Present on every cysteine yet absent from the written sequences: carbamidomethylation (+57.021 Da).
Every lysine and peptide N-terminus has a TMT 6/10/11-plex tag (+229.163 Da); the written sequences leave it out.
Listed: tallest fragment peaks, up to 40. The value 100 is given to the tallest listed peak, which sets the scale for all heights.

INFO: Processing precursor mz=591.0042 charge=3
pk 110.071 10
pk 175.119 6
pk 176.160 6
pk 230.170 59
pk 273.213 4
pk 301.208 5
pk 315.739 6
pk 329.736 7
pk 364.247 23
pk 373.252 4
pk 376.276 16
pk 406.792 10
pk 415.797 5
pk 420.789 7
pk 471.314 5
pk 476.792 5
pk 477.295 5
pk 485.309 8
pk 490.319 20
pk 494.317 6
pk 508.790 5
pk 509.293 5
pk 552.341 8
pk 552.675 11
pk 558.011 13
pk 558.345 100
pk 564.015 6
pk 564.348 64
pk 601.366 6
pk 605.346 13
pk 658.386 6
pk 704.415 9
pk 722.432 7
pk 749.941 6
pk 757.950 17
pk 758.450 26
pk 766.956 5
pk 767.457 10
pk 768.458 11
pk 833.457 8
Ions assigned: 376.276 is y1 | 490.319 is y2 | 605.346 is y3 | 704.415 is y4 | 833.457 is y5 | 301.208 is b1 | 329.736 is b2(2+) | 364.247 is b3-H3PO4(2+) | 420.789 is b4-H3PO4(2+) | 485.309 is b5-H3PO4(2+) | 273.213 is a1 | 558.345 is prec-H3PO4(3+) | 230.170 is cleaved tag
Leading candidate: AKS(+79.97)IEVDNK
Confidence: 99%
Molecular formula: C66[13C]12H135N15[15N]3O25P
Theoretical neutral mass: 1769.9897 Da
Precursor error: +0.6 ppm
Explained intensity: 50%
From protein: UBX domain-containing protein 2A (Ubxn2a, D3ZID8)
Residues: 152-160
Species: Rattus norvegicus
Precursor neutral mass: 1769.991 Da
Stretches of unproven order: S3-I4

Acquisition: The sample is from Rattus norvegicus. Experimental condition: strain: INS-1E; material: cell lysate; medium: Krebs-Ringer bicarbonate HEPES buffer; extract: TiO2 phosphopeptide-enriched; multiplexed conditions: high glucose 16.7 mM and low glucose 2.5 mM at 5, 30 and 60 min. The proteins were cleaved with trypsin. The measurements were made on LTQ Orbitrap Elite.